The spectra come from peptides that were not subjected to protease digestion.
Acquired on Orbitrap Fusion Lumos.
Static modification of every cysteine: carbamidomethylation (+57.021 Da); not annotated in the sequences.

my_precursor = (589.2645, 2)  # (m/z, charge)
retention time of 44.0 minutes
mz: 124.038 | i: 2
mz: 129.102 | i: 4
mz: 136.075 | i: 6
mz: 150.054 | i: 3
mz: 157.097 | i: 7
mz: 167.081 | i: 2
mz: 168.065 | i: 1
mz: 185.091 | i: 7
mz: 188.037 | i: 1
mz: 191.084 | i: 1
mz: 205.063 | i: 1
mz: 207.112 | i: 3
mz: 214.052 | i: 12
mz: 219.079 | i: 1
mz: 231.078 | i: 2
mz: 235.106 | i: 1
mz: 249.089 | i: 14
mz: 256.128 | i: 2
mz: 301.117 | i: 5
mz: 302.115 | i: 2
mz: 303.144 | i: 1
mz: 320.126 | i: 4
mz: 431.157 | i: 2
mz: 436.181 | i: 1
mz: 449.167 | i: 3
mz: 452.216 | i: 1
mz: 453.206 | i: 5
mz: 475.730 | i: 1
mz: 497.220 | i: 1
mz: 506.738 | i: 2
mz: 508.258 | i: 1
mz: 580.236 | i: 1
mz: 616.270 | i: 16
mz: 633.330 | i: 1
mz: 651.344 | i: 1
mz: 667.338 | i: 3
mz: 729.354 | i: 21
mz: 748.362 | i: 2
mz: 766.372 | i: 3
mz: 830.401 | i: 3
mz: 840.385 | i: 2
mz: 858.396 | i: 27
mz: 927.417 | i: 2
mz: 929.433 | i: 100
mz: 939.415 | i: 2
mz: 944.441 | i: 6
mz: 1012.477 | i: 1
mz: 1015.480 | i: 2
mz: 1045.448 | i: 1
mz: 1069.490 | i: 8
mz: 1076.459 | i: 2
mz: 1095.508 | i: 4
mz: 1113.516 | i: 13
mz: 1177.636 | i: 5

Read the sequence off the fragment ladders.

Precursor at m/z 589.2645 and 2+, hence neutral mass 1176.514 Da.

y ladder as read from the C-terminus, with water plus a proton (19.018) as the base:
y ion 453.206: +434.188 = a stretch of undetermined residues
y ion 616.270: +163.064 = Y
y ion 729.354: +113.084 = L/I
y ion 858.396: +129.042 = E
y ion 929.433: +71.037 = A
y ion 1076.459: +147.026 = M(+15.99)
Delta (MH+ - last y): 101.06 = T

b series, N-terminal residue first, counted from a proton (1.007):
b2 249.089: +248.082 = maybe M(+15.99) + T; order not shown
b3 320.126: +71.037 = A
b4 449.167: +129.041 = E

What the steps support is TM[Oxidation]AELY[434.188]; they leave the rest open. Any L could be I.

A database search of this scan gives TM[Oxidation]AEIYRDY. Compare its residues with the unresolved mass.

RDY accounts for the 434.188 gap (calc. 434.191).
The peptide's calculated mass is 1176.512 Da.

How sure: almost certain, 99%
Matched peaks: {"y7": 929.43, "y6": 858.40, "y5": 729.35, "y4": 616.27, "b2": 249.09, "b2-CH4SO": 185.09, "imm(Y)": 136.08, "y3": 453.21, "b3": 320.13, "b4": 449.17, "y6-H2O": 840.39, "b2-H2O": 231.08, "y8": 1076.46, "b3-CH4SO": 256.13, "b4-H2O": 431.16, "b3-H2O": 302.12, "y3-NH3": 436.18, "internal M[Oxidation]A-CO": 191.08, "internal M[Oxidation]A": 219.08}